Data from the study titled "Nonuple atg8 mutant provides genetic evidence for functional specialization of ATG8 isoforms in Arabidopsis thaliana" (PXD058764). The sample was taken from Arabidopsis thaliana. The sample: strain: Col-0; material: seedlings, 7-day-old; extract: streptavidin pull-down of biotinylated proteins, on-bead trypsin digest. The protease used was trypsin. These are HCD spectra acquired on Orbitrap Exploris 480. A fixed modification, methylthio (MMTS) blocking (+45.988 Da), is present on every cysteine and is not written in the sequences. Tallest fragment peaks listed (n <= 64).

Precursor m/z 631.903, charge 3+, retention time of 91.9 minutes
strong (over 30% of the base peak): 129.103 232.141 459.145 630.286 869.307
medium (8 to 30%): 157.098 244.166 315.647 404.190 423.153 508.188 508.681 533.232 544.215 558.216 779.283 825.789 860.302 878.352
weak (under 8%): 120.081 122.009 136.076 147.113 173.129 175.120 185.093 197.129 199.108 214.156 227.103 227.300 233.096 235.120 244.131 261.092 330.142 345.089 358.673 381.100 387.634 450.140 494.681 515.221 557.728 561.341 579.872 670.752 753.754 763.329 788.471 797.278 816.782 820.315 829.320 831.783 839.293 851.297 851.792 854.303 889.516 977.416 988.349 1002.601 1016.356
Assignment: GVSGSCNIDVVCPEGDGR and a calcium ion in place of two protons (+37.947 Da), position not fixed by the fragments (high)
Source protein: Protease 1 (P15636); Protein positions: 206-223; Species: Achromobacter lyticus
Matched peaks: 175.120 is y1; 232.141 is y2; 404.190 is y4; 533.232 is y5; 630.286 is y6; 315.647 is y6^2+; 779.283 is y7; 878.352 is y8; 977.416 is y9; 797.278 is y14^2+; 825.789 is y15^2+; 869.307 is y16^2+; 579.872 is y16^3+; 157.098 is b2; 244.131 is b3; 1016.356 is b10; 330.142 is y3-NH3; 515.221 is y5-H2O; 670.752 is y12-NH3^2+; 816.782 is y15-H2O^2+; 860.302 is y16-H2O^2+; 129.103 is a2; 199.108 is int(PE-CO); 227.103 is int(PE)